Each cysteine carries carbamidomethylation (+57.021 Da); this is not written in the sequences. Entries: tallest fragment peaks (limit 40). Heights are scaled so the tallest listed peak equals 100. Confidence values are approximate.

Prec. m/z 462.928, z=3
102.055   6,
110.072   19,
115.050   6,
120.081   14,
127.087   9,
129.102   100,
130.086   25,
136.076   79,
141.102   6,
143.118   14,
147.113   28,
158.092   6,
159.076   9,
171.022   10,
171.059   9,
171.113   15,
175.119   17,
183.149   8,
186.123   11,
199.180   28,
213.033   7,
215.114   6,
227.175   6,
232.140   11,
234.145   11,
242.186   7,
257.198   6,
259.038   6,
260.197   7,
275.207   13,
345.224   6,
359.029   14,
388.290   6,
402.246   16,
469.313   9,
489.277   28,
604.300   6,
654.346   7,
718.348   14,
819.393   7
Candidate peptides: {"GKVALVTGGDSGIGR": "very strong"}
Elemental formula: C58H103N19O20
Monoisotopic mass: 1385.7627 Da
Matched intensity: 23%
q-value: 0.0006
Observed mass: 1385.762 Da
Stretches of unproven order: G1-K2, V3-L5
Labelled peaks: 158.092 is y1-17 | 175.119 is y1 | 186.123 is b2 | 215.114 is y2-17 | 232.140 is y2 | 257.198 is a3 | 345.224 is y3 | 402.246 is y4 | 469.313 is b5 | 489.277 is y5 | 604.300 is y6 | 718.348 is y8 | 819.393 is y9

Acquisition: Proteins were subjected to digestion with trypsin. Fragment ions were generated by HCD.